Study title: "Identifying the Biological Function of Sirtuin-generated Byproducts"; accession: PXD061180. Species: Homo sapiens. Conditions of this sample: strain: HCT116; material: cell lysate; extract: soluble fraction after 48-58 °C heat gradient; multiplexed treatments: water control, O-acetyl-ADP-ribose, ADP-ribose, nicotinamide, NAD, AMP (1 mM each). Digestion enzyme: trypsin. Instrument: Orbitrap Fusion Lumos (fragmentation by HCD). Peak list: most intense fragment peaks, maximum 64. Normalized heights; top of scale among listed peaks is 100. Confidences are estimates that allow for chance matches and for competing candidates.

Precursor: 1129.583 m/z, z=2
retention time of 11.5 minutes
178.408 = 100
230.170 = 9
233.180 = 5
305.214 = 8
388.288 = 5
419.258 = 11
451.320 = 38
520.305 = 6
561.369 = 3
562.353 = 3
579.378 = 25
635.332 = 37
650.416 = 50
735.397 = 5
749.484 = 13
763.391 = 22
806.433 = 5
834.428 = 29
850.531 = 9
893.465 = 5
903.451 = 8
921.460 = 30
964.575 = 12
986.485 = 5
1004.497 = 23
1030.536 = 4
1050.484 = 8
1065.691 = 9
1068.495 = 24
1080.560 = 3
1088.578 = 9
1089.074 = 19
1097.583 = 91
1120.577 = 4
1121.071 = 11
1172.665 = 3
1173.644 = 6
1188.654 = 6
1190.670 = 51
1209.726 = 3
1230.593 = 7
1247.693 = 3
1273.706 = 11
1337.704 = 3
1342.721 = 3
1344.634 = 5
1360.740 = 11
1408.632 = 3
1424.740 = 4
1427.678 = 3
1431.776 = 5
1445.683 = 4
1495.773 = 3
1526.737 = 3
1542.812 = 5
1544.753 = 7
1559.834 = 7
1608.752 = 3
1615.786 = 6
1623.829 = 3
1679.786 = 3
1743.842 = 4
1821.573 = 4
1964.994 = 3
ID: [TMTpro]-NTDQASM[Oxidation]PENTVAQK[TMTpro] - confident, 99%
PTMs: a TMTpro tag on the N-terminus, oxidation on M7 and a TMTpro tag on K15
Formula: C81[13C]14H158N22[15N]4O34S
Theoretical neutral mass: 2257.1506 Da
Cleavages seen: 13 of 14
From protein: Myosin-10 (MYH10, P35580)
Protein's organism: Homo sapiens
Precursor neutral mass: 2257.151 Da
Ions assigned: tag ion 305.214, b1 419.258, y1 451.320, b2 520.305, y2-H2O 561.369, y2-NH3 562.353, y2 579.378, b3 635.332, y3 650.416, a4 735.397, y4 749.484, b4 763.391, a5 806.433, b5 834.428, y5 850.531, a6 893.465, b6-H2O 903.451, b6 921.460, y6 964.575, b7-CH4SO 1004.497, b7-H2O 1050.484, b7 1068.495, precursor-CH4SO++ 1097.583, precursor-H2O++ 1120.577, precursor-NH3++ 1121.071, y8-H2O 1172.665, y8-NH3 1173.644, y8 1190.670, b9-CH4SO 1230.593, y9-CH4SO 1273.706, y9 1337.704, b10-CH4SO 1344.634, y10-CH4SO 1360.740, b10 1408.632, y10 1424.740, y11-CH4SO 1431.776, b11-CH4SO 1445.683, y11 1495.773, b12-CH4SO 1544.753, y12-CH4SO 1559.834, b12 1608.752, b13-CH4SO 1615.786, y12 1623.829, b13 1679.786, b14-CH4SO 1743.842